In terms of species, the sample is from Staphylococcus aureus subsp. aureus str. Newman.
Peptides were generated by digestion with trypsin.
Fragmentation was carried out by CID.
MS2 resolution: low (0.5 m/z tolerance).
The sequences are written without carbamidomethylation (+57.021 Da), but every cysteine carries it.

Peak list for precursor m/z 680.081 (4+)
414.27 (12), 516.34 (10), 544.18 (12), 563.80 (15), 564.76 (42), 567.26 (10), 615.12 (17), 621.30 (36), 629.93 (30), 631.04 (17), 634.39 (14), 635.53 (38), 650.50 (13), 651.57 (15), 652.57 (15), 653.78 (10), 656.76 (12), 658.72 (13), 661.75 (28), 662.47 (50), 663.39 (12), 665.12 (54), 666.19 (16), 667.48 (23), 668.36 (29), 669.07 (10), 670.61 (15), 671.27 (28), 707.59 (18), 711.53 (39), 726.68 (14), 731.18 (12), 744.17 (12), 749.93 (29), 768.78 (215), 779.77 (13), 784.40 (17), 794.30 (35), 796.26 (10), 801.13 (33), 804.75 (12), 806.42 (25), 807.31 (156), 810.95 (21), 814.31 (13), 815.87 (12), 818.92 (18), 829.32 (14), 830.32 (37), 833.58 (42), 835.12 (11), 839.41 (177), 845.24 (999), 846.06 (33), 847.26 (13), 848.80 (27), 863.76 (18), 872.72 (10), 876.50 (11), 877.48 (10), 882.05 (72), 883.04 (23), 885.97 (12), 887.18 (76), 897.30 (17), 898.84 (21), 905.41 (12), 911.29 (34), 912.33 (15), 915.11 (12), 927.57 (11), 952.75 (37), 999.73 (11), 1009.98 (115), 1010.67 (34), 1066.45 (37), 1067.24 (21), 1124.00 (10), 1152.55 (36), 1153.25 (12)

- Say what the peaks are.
  887.18 = y14^2; 952.75 = y15^2; 1009.98 = y16^2; 1066.45 = y17^2; 1152.55 = y19^2; 768.78 = y19^3; 807.31 = y20^3; 839.41 = y21-H2O^3 or y21-NH3^3; 845.24 = b15^2 or y21^3

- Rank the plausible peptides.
  ALNDGDIDMNAFQHFAFLDQYK(+8)K(+8) [confident, 99%]

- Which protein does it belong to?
  Lipoprotein (NWMN_0428, A0A0H3K722), residues 66 to 88.